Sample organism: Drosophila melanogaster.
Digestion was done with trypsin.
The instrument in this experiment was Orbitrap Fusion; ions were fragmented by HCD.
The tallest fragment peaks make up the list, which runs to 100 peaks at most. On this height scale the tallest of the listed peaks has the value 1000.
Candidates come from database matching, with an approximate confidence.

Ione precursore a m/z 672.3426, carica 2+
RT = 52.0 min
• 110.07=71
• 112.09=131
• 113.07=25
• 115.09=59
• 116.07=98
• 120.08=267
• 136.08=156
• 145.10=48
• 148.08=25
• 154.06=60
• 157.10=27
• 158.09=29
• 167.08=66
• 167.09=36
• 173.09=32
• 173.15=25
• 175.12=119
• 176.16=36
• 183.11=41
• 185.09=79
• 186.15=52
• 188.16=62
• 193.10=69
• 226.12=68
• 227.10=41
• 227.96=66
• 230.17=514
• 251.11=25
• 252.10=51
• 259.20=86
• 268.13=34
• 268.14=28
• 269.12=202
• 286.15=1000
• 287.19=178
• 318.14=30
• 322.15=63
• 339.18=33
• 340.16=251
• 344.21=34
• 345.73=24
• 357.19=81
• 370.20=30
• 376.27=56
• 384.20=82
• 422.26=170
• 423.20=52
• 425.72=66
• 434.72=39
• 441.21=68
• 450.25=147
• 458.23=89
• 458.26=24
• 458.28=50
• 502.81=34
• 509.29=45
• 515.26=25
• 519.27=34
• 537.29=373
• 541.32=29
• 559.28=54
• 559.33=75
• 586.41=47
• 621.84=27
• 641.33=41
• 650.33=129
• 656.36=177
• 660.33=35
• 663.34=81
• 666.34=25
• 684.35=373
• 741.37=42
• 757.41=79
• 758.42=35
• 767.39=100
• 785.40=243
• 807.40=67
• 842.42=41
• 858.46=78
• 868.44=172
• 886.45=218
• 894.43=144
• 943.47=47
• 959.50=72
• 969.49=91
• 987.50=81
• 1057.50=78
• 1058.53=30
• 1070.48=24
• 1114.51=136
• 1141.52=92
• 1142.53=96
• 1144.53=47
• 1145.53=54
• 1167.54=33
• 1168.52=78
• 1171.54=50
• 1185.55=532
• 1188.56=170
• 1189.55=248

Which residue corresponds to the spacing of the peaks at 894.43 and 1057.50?
Taking the difference yields 163.07, in agreement with tyrosine (Y), residue mass 163.06.

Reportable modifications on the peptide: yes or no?
Yes, the peptide carries a TMT 6/10/11-plex tag on the N-terminus and dehydration on E9.

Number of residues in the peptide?
It has 10 residues.

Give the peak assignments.
286.15 is y2, 230.17 is whole tag, 684.35 is b4, 537.29 is b3, 120.08 is imm(F), 340.16 is y3-17, 785.40 is b5, 886.45 is b6, 269.12 is y2-17, 287.19 is b1, 656.36 is a4, 868.44 is b6-18, 422.26 is a2, 136.08 is imm(Y), 450.25 is b2, 894.43 is y8, 112.09 is imm(R-17), 175.12 is y1, 767.39 is b5-18, 969.49 is b7-18, 458.23 is y4, 259.20 is a1, 357.19 is y3, 663.34 is parent-18^2, 987.50 is b7, 757.41 is a5, 858.46 is a6, 1057.50 is y9, 959.50 is a7, 441.21 is y4-17, 807.40 is y7, 559.28 is y5, 145.10 is internal TA-28, 509.29 is a3, 660.33 is y6, 519.27 is b3-18, 339.18 is y3-18, 173.09 is internal TA, 1058.53 is b8, 158.09 is y1-17, 268.14 is y2-18, 666.34 is b4-18

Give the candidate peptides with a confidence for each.
(+229.16)-GYSFTTTAE(-18.01)R (prob. 90%)

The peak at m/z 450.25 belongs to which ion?
The signal at m/z 450.25 corresponds to b2, namely the first 2 residues (GY), charge 1+.